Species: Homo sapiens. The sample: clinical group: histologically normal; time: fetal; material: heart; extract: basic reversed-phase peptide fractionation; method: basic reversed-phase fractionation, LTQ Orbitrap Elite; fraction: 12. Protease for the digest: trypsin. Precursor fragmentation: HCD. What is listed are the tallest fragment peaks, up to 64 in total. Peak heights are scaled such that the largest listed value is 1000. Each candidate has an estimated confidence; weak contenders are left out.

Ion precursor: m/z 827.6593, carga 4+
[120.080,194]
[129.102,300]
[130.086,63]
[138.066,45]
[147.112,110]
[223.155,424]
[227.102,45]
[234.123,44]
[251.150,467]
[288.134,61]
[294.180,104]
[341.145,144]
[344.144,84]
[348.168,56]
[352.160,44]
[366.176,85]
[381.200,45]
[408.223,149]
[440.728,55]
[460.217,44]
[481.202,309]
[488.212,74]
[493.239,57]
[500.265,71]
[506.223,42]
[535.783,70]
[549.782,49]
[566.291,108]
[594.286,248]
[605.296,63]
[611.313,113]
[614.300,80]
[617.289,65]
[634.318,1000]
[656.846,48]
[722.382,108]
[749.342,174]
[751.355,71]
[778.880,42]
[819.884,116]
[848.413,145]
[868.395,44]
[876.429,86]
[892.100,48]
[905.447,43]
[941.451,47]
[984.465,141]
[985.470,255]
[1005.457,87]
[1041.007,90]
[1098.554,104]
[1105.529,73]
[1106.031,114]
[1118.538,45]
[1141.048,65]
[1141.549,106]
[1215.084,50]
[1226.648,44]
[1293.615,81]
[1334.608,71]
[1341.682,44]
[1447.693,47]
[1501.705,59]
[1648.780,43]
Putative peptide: HLDDLKGTFAQ[+0.9840]LSELHC[+57.0215]DKLHVDPENFK, confident, 99%
Mods: deamidation on Q11 and carbamidomethylation on C17
Monoisotopic mass: 3306.5979 Da
Matched intensity: 87%
Bond coverage: 23 of 27
Observed mass: 3306.608 Da
Order not fixed by the main ion series: H1-L2, G7-T8, S13-E14, P24-E25
Peak assignments:
  120.080 imm F
  129.102 y1-H2O
  130.086 y1-NH3
  147.112 y1
  223.155 a2
  227.102 int(PE)
  251.150 b2
  294.180 y2
  341.145 int(PEN)
  344.144 int(LDD)
  348.168 b3-H2O
  352.160 int(HVD)
  366.176 b3
  381.200 b7-H2O++
  408.223 y3
  440.728 b8++
  481.202 b4
  488.212 int(PENF)
  493.239 y8++
  549.782 b10++
  566.291 a5
  594.286 b5
  605.296 b11-H2O++
  614.300 b11++
  617.289 y5-NH3
  634.318 y5
  722.382 b6
  749.342 y6
  751.355 y12++
  778.880 b14++
  819.884 y13++
  848.413 y7
  876.429 y14++
  892.100 b23+++
  905.447 y23+++
  984.465 y16++
  985.470 y8
  1041.007 y17++
  1098.554 b10
  1105.529 b19++
  1106.031 b19++ 13C
  1141.048 y19++
  1141.549 y19++ 13C
  1226.648 y10
  1293.615 y22++
  1341.682 y11
  1501.705 y12